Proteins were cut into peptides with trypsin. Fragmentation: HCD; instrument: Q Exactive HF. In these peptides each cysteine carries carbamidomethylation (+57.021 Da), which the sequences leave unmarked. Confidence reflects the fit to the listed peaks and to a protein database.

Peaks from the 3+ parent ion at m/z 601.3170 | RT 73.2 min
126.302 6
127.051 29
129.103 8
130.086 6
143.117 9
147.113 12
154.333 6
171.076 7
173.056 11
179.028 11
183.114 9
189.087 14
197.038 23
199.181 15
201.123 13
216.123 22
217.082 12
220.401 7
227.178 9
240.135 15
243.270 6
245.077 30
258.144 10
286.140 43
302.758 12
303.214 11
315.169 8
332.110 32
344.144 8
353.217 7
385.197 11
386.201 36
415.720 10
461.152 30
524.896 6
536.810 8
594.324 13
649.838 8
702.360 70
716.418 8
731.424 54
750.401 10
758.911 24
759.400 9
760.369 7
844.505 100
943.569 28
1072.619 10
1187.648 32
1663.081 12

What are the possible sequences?
GDLLSEDEVLEWLRK (confidence 99%)

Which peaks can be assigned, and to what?
- y6, 844.51
- y11 2+, 702.36
- y5, 731.42
- b3, 286.14
- internal SED, 332.11
- y9, 1187.65
- internal SEDE, 461.15
- internal ED, 245.08
- y7, 943.57
- y12 2+, 758.91
- internal LL-CO, 199.18
- internal SE-CO, 189.09
- internal LS, 201.12
- y9 2+, 594.32
- internal SE, 217.08
- y1, 147.11
- y2, 303.21
- b2, 173.06
- y8, 1072.62
- y12-NH3 2+, 750.40
- a3, 258.14
- internal LS-H2O, 183.11
- internal LL, 227.18
- internal DEV, 344.14
- y8 2+, 536.81
- y10-H2O 2+, 649.84
- y1-H2O, 129.10
- y1-NH3, 130.09